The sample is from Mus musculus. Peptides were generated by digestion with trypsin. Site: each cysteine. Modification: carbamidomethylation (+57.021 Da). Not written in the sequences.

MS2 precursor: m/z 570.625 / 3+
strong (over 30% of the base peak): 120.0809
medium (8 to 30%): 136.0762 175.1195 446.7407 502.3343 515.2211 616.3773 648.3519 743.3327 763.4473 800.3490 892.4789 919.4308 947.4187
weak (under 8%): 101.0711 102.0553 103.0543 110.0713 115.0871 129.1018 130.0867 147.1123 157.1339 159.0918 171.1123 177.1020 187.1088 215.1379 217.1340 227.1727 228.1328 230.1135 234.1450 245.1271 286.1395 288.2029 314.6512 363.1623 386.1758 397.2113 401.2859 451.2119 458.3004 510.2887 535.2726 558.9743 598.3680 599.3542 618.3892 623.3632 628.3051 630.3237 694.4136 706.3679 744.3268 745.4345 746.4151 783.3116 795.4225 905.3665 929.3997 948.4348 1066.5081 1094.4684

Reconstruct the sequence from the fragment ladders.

With a charge of 3+, the precursor at m/z 570.625 amounts to 1708.853 Da as a neutral molecule.

Stepping through the y ions from the C-terminus, beginning from water plus a proton (19.018):
y1 175.1195: +156.1017 = R
y2 288.2029: +113.0834 = L/I
y3 401.2859: +113.0830 = L/I
y4 502.3343: +101.0484 = T
y5 616.3773: +114.0430 = N
y6 763.4473: +147.0700 = F
Whole peptide (MH+) minus the last y ion: 946.41 = residues left unassigned

Reading from the N-terminal end, the b series starts at a proton (1.007):
b? 386.1758: +385.1685 = residues left unassigned
b? 515.2211: +129.0453 = E
b? 628.3051: +113.0840 = L/I
b? 743.3327: +115.0276 = perhaps D
b? 800.3490: +57.0163 = G
b? 947.4187: +147.0697 = F

These steps get as far as {385.1685}EL{115.0276}GFFNTLLR, leaving the gaps open. Any L could be I.

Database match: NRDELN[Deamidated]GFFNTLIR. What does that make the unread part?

385.1685 = NRD (calculated 385.171)
115.0276 = N[Deamidated] (calculated 115.027)
Calculated mass 1708.853 Da; observed 1708.853 Da.

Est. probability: 99%
Annotated peaks: 120.0809 immonium F, 800.3490 b7+, 616.3773 y5+, 763.4473 y6+, 175.1195 y1+, 947.4187 b8+, 515.2211 b4+, 919.4308 a8+, 502.3343 y4+, 743.3327 b6+, 401.2859 y3+, 628.3051 b5+, 599.3542 y5-NH3+, 288.2029 y2+, 746.4151 y6-NH3+, 598.3680 y5-H2O+, 102.0553 immonium E, 386.1758 b3+, 215.1379 internal TL, 929.3997 b8-H2O+, 745.4345 y6-H2O+, 286.1395 internal LN[Deamidated]G, 363.1623 b6-H2O++, 314.6512 b5++